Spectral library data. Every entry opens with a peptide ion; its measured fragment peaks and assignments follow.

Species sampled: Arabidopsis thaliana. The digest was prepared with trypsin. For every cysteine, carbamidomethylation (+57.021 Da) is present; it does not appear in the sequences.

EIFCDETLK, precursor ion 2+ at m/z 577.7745
146.006 5 | 147.113 9 "y1" | 159.076 12 | 165.102 18 |
167.057 8 | 175.120 9 | 197.129 21 | 201.124 8 |
204.932 6 | 211.711 6 | 215.140 73 "a2" | 225.124 7 "b2-18" |
239.096 16 | 243.136 19 "b2" | 260.196 10 "y2" | 266.200 7 |
267.116 18 | 285.012 16 | 299.062 18 | 346.124 8 "int(DET)" |
355.074 41 | 361.248 9 "y3" | 415.038 12 | 438.194 13 |
439.198 18 | 456.711 13 "y7^2" | 490.291 13 "y4" | 517.311 23 |
605.317 50 "y5" | 680.381 18 | 765.343 100 "y6" | 794.420 26 |
881.453 52 | 912.413 94 "y7"
P(correct): 99%

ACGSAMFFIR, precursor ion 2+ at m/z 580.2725
141.066 4 | 143.118 2 | 147.113 3 | 175.119 10 "y1" |
198.087 8 | 199.181 4 | 204.081 11 "a2" | 213.030 3 |
215.048 9 | 220.554 3 | 232.075 13 "b2" | 234.074 3 |
276.351 3 | 299.062 5 | 321.584 3 | 348.681 3 "y5-17^2" |
355.070 5 | 355.131 7 | 357.068 8 | 435.273 5 "y3" |
552.243 4 | 570.926 5 | 582.338 15 "y4" | 585.266 4 |
626.327 4 | 631.752 4 | 684.549 4 | 713.378 15 "y5" |
784.411 21 "y6" | 805.438 4 | 871.443 16 "y7" | 928.473 100 "y8" |
1019.794 5
P(correct): 99%

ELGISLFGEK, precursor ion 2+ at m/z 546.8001
141.066 3 | 143.118 25 | 147.113 6 "y1" | 171.127 9 |
173.128 4 "int(IS-28)" | 183.114 3 "int(IS-18)" | 197.128 19 | 201.123 6 "int(IS)" |
215.139 54 "a2" | 225.123 18 "b2-18" | 228.135 4 | 240.135 6 |
243.134 4 "b2" | 254.150 5 | 257.140 4 | 258.144 11 "y2-18" |
276.156 3 "y2" | 285.135 12 | 300.156 5 "b3" | 333.177 20 "y3" |
334.140 5 "int(FGE)" | 349.221 3 | 367.234 15 | 405.212 3 "int(SLFG)" |
474.281 3 | 480.245 32 "y4" | 516.243 3 | 568.809 3 |
569.304 4 | 576.298 4 "y5-17" | 593.331 14 "y5" | 625.348 6 |
662.352 4 "y6-18" | 680.362 100 "y6" | 699.342 9 | 793.443 5 "y7" |
812.419 3 | 850.465 69 "y8" | 911.499 4 | 938.235 3
P(correct): 99%

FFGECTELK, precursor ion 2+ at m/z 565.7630
147.113 7 "y1" | 152.575 5 | 175.119 7 | 176.321 5 |
235.437 6 | 260.196 8 "y2" | 267.149 54 "a2" | 295.142 11 "b2" |
353.898 10 | 357.145 7 | 385.192 15 | 466.189 14 |
490.285 10 "y4" | 492.232 11 "y8^2" | 518.226 9 | 549.291 25 |
551.683 8 | 577.189 9 | 592.685 8 | 748.211 9 |
779.362 15 "y6" | 800.862 11 | 816.187 9 | 836.380 100 "y7" |
960.965 11 | 983.441 17 "y8"
P(correct): 99%

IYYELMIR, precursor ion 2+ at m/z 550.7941
147.113 3 | 159.092 3 | 165.102 3 | 167.055 2 |
175.119 7 "y1" | 239.095 6 | 243.135 2 "int(EL)" | 245.132 2 "int(LM)" |
249.160 35 "a2" | 265.118 3 "int(YE-28)" | 271.175 3 "y2-17" | 277.154 13 "b2" |
288.201 2 "y2" | 293.112 5 "int(YE)" | 295.101 3 | 299.062 2 |
299.137 5 | 302.087 2 | 308.106 7 | 319.110 4 |
369.124 3 | 402.217 2 "y3-17" | 406.198 5 "int(YEL)" | 419.244 5 "y3" |
461.221 4 | 487.584 2 | 503.212 5 | 532.327 22 "y4" |
537.234 2 "int(YELM)" | 562.265 6 | 583.684 2 | 643.353 2 "y5-18" |
648.384 2 | 661.370 21 "y5" | 674.753 2 | 689.381 2 |
824.432 100 "y6" | 908.367 5 | 987.499 31 "y7" | 1005.427 5
P(correct): 99%